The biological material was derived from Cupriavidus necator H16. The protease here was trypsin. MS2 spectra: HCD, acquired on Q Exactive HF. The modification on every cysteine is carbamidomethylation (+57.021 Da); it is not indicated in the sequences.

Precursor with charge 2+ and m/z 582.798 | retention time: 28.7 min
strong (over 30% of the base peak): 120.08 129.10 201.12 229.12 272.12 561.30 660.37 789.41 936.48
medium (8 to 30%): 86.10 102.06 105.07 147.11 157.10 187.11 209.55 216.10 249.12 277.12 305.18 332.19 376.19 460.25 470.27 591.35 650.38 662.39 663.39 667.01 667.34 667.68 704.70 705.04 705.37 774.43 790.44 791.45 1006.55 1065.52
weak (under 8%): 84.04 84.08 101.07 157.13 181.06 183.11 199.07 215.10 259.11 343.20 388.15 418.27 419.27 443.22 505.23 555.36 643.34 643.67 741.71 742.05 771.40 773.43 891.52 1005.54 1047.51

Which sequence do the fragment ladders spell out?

A precursor at m/z 582.798 with charge 2+ means a neutral mass of 1163.581 Da.

y series, read from the C-terminus, beginning at water plus a proton (19.018):
y1 147.11: +128.09 = K
y3 332.19: +185.08 = a gap, perhaps A + N, or G + Q
y4 460.25: +128.06 = Q
y5 561.30: +101.05 = T
y6 660.37: +99.07 = V
y7 789.41: +129.04 = E
y8 936.48: +147.07 = F
y9 1065.52: +129.04 = E
The last y ion falls 99.07 short of MH+, which corresponds to V

b ions, from the N-terminus, starting at a proton (1.007):
b2 229.12: +228.11 = a gap, perhaps D + L/I, or E + V, or M + P
b3 376.19: +147.07 = F
b4 505.23: +129.04 = E

Sequence with mass gaps: VEFEVTQ{185.08}K.

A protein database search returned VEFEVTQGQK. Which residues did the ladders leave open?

185.08: GQ, 185.080 by calculation
Total: 1163.582 Da calculated, 1163.581 Da from the precursor.

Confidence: almost certain, 99%
Peak assignments:
* 84.04 = imm E-18
* 84.08 = imm K-17
* 101.07 = imm Q
* 102.06 = imm E
* 120.08 = imm F
* 129.10 = y1-18
* 147.11 = y1
* 201.12 = a2
* 229.12 = b2
* 249.12 = EF-28 internal
* 259.11 = EF-18 internal
* 277.12 = EF internal
* 332.19 = y3
* 376.19 = b3
* 443.22 = y4-17
* 460.25 = y4
* 505.23 = b4
* 561.30 = y5
* 643.34 = y6-17
* 660.37 = y6
* 771.40 = y7-18
* 789.41 = y7
* 936.48 = y8
* 1047.51 = y9-18
* 1065.52 = y9